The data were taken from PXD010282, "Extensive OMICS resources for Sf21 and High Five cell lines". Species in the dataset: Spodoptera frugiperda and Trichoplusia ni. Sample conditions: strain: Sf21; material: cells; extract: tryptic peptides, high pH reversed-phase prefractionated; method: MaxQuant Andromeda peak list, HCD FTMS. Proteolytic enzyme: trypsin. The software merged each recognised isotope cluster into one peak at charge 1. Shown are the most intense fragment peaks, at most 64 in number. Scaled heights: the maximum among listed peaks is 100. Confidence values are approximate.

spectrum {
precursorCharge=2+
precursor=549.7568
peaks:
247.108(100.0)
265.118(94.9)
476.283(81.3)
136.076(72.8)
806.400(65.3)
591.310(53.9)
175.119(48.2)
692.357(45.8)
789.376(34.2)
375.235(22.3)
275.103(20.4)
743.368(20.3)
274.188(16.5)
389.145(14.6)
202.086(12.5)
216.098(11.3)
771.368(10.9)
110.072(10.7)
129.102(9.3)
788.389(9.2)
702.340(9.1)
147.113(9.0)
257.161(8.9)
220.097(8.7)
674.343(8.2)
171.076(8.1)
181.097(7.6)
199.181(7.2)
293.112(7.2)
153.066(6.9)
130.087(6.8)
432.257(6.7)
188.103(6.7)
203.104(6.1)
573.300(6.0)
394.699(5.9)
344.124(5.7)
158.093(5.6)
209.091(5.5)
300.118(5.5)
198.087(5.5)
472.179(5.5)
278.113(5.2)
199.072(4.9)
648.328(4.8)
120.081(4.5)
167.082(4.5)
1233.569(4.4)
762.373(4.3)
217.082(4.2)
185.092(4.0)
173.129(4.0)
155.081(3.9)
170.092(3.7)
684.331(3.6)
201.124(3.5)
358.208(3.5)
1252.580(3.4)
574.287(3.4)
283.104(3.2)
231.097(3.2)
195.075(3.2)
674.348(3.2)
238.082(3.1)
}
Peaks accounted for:
136.08 immonium Y
158.09 y1-NH3
173.13 TV-CO internal
175.12 y1
185.09 TT-H2O internal
188.10 NT-CO internal
198.09 NT-H2O internal
199.07 TD-H2O internal
201.12 TV internal
203.10 TT internal
216.10 NT internal
217.08 TD internal
257.16 y2-NH3
265.12 a2
274.19 y2
275.10 b2-H2O
278.11 YN internal
293.11 b2
358.21 y3-NH3
375.24 y3
389.15 b3-H2O
394.70 y7-H2O(2+)
476.28 y4
573.30 y5-H2O
574.29 y5-NH3
591.31 y5
674.35 y6-H2O
692.36 y6
788.39 y7-H2O
789.38 y7-NH3
806.40 y7
Candidate: EYNTDTTVR
Estimated probability: 0.99
Competing matches: none
Modified residues: none
Theoretical neutral mass: 1097.4989 Da
Explained intensity: 68%
Precursor neutral mass: 1097.499 Da